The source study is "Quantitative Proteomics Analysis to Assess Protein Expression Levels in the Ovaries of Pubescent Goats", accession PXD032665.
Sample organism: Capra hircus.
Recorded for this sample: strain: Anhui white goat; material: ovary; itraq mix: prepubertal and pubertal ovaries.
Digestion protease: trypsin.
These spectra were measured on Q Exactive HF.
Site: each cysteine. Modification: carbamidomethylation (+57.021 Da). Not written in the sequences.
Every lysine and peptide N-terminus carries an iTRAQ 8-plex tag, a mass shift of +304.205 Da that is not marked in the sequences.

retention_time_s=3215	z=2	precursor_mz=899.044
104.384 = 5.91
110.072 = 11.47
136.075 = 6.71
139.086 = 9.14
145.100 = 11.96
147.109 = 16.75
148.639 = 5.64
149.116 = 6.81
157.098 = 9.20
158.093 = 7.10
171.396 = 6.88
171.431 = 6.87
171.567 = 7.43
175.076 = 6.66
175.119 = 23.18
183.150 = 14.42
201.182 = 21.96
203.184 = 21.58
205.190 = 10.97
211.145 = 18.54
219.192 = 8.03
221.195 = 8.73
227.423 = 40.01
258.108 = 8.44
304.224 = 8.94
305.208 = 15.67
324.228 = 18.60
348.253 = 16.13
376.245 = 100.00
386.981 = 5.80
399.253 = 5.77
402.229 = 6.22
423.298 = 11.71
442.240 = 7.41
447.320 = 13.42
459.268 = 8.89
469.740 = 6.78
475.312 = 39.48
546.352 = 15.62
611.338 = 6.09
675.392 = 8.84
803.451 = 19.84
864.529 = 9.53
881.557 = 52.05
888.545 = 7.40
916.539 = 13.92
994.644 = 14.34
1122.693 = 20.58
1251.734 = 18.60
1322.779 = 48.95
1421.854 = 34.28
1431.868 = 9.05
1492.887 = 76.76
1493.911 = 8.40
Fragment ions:
y1 175.119
y4 459.268
y8 881.557
y9 994.644
y10 1122.693
y11 1251.734
y12 1322.779
y13 1421.854
b1 376.245
b2 475.312
b3 546.352
b4 675.392
b5 803.451
b6 916.539
y1-17 158.093
y4-17 442.240
y8-17 864.529
a1 348.253
a2 447.320
a6 888.545
int GV 157.098
int IP-28 183.150
int IP 211.145
int EQ 258.108
int IPL 324.228
int PLLV 423.298
ID: AVAEQIPLLVQGVR (very strong, 99%)
Mods: only the fixed ones | Formula: C74[13C]7H141N22[15N]O22 | Calculated monoisotopic mass: 1796.0827 Da | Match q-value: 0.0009 | Observed mass: 1796.073 Da